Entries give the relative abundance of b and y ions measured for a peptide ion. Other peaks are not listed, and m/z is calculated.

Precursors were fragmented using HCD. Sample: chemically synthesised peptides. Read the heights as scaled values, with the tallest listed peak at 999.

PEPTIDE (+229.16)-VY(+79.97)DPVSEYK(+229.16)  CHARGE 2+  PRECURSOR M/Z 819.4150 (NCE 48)
329.239: 999 <b1>
376.276: 709 <y1>
539.339: 440 <y2>
572.268: 360 <b2>
668.382: 70 <y3>
687.295: 849 <b3>
755.414: 230 <y4>
784.348: 50 <b4>
854.482: 30 <y5>
883.416: 30 <b5>
951.535: 140 <y6>

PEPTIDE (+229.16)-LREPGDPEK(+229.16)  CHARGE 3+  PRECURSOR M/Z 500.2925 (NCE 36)
250.181: 30 <b2++>
301.689: 60 <y3++>
314.703: 50 <b3++>
343.254: 10 <b1>
376.276: 160 <y1>
391.740: 20 <b5++>
449.253: 999 <b6++>
505.318: 60 <y2>
562.301: 10 <b8++>
602.371: 519 <y3>
871.472: 20 <y6>
897.499: 60 <b6>

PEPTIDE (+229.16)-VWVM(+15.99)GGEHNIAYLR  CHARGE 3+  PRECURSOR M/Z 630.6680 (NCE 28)
175.119: 553 <y1>
288.203: 71 <y2>
329.239: 214 <b1>
443.748: 963 <y7++>
451.266: 232 <y3>
508.270: 71 <y8++>
515.318: 196 <b2>
522.303: 696 <y4>
536.780: 89 <y9++>
565.291: 250 <y10++>
571.287: 535 <b8++>
614.386: 482 <b3>
628.308: 999 <b9++>
635.388: 589 <y5>
638.809: 143 <y11++>
684.850: 375 <b10++>
720.369: 392 <b11++>
749.430: 874 <y6>
761.422: 161 <b4>
781.383: 143 <y13++>
801.900: 89 <b12++>
875.465: 71 <b6>
886.489: 303 <y7>
1004.507: 178 <b7>
1129.575: 71 <y10>

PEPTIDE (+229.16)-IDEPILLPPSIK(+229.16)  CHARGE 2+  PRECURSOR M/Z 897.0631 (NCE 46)
343.254: 230 <b1>
376.276: 330 <y1>
458.281: 999 <b2>
489.360: 110 <y2>
576.392: 110 <y3>
587.324: 450 <b3>
673.445: 310 <y4>
684.377: 340 <b4>
770.497: 340 <y5>
797.461: 340 <b5>
910.545: 120 <b6>
1023.629: 10 <b7>

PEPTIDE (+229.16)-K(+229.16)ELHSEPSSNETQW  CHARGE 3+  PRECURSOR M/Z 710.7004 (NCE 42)
205.097: 210 <y1>
294.218: 20 <b1++>
333.156: 40 <y2>
358.739: 340 <b2++>
415.281: 320 <b3++>
483.810: 789 <b4++>
527.326: 480 <b5++>
587.428: 100 <b1>
591.848: 999 <b6++>
640.374: 110 <b7++>
683.890: 70 <b8++>
716.471: 190 <b2>
727.406: 30 <b9++>
784.428: 100 <b10++>
829.555: 120 <b3>
848.949: 30 <b11++>
966.614: 80 <b4>
1053.646: 50 <b5>
1182.688: 80 <b6>

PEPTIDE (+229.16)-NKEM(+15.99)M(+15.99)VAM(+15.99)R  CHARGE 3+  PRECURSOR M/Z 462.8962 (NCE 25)
175.119: 130 <y1>
236.658: 120 <b2++>
301.179: 330 <b3++>
320.151: 140 <y5++>
322.154: 130 <y2>
374.697: 360 <b4++>
393.191: 809 <y3>
393.669: 300 <y6++>
448.214: 260 <b5++>
458.190: 110 <y7++>
472.308: 999 <b2>
492.260: 519 <y4>
497.749: 50 <b6++>
601.351: 450 <b3>
639.295: 529 <y5>
748.386: 70 <b4>
786.331: 130 <y6>
915.373: 70 <y7>

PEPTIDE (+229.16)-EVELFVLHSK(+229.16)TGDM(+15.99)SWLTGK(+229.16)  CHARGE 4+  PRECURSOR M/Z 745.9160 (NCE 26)
433.297: 400 <y2>
534.345: 999 <y3>
638.696: 200 <b13+++>
641.345: 200 <y13+++>
647.429: 400 <y4>
716.719: 200 <b15+++>
778.745: 400 <b16+++>
816.440: 999 <b17+++>
850.122: 200 <b18+++>
892.984: 200 <y12++>

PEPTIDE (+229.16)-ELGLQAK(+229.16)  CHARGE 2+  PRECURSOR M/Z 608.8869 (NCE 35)
359.213: 639 <b1>
376.276: 999 <y1>
447.313: 330 <y2>
472.297: 280 <b2>
529.318: 350 <b3>
575.371: 250 <y3>
642.402: 250 <b4>
688.456: 110 <y4>
745.477: 320 <y5>
770.461: 300 <b5>
841.498: 140 <b6>
858.561: 370 <y6>

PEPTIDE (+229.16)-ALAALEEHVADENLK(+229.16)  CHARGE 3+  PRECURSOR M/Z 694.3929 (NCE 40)
301.207: 210 <b1>
302.205: 20 <y3++>
376.276: 509 <y1>
414.291: 250 <b2>
485.328: 470 <b3>
489.360: 220 <y2>
532.801: 430 <b8++>
556.366: 999 <b4>
577.822: 20 <y8++>
582.335: 60 <b9++>
603.403: 200 <y3>
617.853: 20 <b10++>
669.450: 649 <b5>
675.367: 60 <b11++>
732.445: 250 <y4>
739.888: 10 <b12++>
798.492: 809 <b6>
847.472: 210 <y5>
918.509: 509 <y6>
927.535: 959 <b7>
1017.578: 150 <y7>
1064.594: 20 <b8>
1154.637: 20 <y8>

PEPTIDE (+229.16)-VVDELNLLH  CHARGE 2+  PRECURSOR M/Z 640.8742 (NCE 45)
156.077: 999 <y1>
269.161: 80 <y2>
329.239: 320 <b1>
428.307: 160 <b2>
543.334: 599 <b3>
672.377: 699 <b4>
785.461: 250 <b5>
899.504: 260 <b6>
1012.588: 10 <b7>

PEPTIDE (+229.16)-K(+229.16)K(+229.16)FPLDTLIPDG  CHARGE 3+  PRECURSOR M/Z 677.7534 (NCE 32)
191.066: 30 <y2>
288.119: 999 <y3>
401.203: 40 <y4>
472.847: 20 <b2++>
546.381: 50 <b3++>
587.428: 10 <b1>
651.449: 40 <b5++>
708.963: 420 <b6++>
759.487: 539 <b7++>
816.029: 909 <b8++>
872.571: 370 <b9++>

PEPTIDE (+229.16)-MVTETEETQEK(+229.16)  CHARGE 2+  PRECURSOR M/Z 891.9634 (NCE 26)
361.211: 929 <b1>
376.276: 819 <y1>
460.279: 999 <b2>
505.318: 400 <y2>
561.327: 380 <b3>
633.377: 250 <y3>
690.369: 639 <b4>
711.862: 30 <y10++>
734.425: 509 <y4>
791.417: 250 <b5>
863.467: 480 <y5>
920.460: 410 <b6>
992.510: 240 <y6>
1049.502: 460 <b7>
1093.557: 569 <y7>
1150.550: 210 <b8>
1222.600: 280 <y8>
1278.609: 190 <b9>
1323.648: 779 <y9>
1407.651: 460 <b10>
1422.716: 529 <y10>